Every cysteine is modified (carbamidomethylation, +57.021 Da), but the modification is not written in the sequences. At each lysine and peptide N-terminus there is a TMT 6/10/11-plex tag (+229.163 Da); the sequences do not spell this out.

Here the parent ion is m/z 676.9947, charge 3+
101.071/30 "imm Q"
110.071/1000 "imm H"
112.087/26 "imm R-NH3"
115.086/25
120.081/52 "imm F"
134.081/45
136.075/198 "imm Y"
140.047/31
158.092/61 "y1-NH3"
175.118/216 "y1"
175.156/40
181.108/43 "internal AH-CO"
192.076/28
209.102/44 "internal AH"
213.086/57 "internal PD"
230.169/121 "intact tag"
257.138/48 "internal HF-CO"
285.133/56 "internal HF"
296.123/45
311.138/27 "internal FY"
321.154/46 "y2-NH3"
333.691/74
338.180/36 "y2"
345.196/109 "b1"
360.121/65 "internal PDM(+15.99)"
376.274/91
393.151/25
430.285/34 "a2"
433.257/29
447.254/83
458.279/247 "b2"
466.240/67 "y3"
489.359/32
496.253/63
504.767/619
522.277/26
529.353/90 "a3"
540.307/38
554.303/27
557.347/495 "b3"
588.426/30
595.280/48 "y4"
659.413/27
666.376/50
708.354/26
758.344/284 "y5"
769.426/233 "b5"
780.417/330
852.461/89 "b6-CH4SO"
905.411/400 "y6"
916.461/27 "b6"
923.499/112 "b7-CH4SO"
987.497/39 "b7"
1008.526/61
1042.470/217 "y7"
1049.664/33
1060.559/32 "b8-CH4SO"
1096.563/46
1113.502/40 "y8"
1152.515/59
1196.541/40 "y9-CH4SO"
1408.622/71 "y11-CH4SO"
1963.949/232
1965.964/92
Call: DLVPDM(+15.99)AHFYEQYR
Certainty: 99%
PTMs: oxidation on M6
Calculated mass: 2027.9614 Da
Explained intensity: 68%
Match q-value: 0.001
Source protein: Succinate dehydrogenase [ubiquinone] iron-sulfur subunit, mitochondrial (NEMVEDRAFT_v1g181975, A7RU24)
Residues: 139-152
Taxon: Nematostella vectensis

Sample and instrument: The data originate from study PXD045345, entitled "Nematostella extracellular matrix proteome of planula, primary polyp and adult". The sample analysed here came from Nematostella vectensis. Experimental condition: material: decellularized mesoglea (extracellular matrix). Enzyme: trypsin. Measurements were performed with Q Exactive as the instrument.